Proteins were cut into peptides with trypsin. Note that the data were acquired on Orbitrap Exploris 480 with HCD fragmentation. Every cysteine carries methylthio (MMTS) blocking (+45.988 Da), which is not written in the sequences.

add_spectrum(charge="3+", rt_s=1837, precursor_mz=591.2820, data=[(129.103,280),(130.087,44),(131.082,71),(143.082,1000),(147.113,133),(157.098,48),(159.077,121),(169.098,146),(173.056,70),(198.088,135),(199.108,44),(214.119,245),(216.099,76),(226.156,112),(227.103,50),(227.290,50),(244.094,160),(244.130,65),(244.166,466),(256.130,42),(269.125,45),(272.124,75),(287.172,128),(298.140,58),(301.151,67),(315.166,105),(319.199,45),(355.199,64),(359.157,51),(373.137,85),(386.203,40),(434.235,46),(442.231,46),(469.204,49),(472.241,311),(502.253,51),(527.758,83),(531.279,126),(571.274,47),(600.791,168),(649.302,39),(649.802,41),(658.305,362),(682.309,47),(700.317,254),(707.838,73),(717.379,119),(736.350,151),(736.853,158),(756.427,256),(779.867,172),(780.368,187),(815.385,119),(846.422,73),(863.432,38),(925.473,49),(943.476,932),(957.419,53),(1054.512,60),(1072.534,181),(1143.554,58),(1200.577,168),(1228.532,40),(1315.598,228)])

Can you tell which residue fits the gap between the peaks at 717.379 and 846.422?
The distance between the peaks is 129.043, which fits the residue mass of glutamate (E), 129.043.

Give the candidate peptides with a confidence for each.
AAASGVDGAEPESKEEPK
Posterior probability: 99%
Alternative assignments: nothing close

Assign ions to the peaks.
147.11	y1
244.17	y2
502.25	y4
717.38	y6
846.42	y7
943.48	y8
472.24	y8++
1143.55	y10
1200.58	y11
600.79	y11++
1315.60	y12
658.31	y12++
707.84	y13++
736.35	y14++
779.87	y15++
815.39	y16++
143.08	b2
214.12	b3
301.15	b4
129.10	y1-H2O
130.09	y1-NH3
226.16	y2-H2O
355.20	y3-H2O
925.47	y8-H2O
1054.51	y9-H2O
527.76	y9-H2O++
649.30	y12-H2O++
131.08	internal AS-CO
157.10	internal GV
159.08	internal AS
173.06	internal DG
198.09	internal ASG-H2O
199.11	internal EP-CO
216.10	internal ASG
227.10	internal EP
244.09	internal DGA
244.13	internal SGV
272.12	internal GVD
298.14	internal AEP
315.17	internal ASGV
359.16	internal SGVD
373.14	internal DGAE
442.23	internal PESK
571.27	internal PESKE
700.32	internal PESKEE
649.80	y12-H2O++ 13C
736.85	y14++ 13C
780.37	y15++ 13C

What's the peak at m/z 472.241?
That peak, m/z 472.241, is y8++: the last 8 residues (PESKEEPK), charge 2+.

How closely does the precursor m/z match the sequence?
The theoretical value, m/z 591.2830, yields a relative error of -1.7 ppm.

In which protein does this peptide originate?
Large ribosomal subunit protein cL37 (PSRP5, Q9LER7), residues 65 to 82.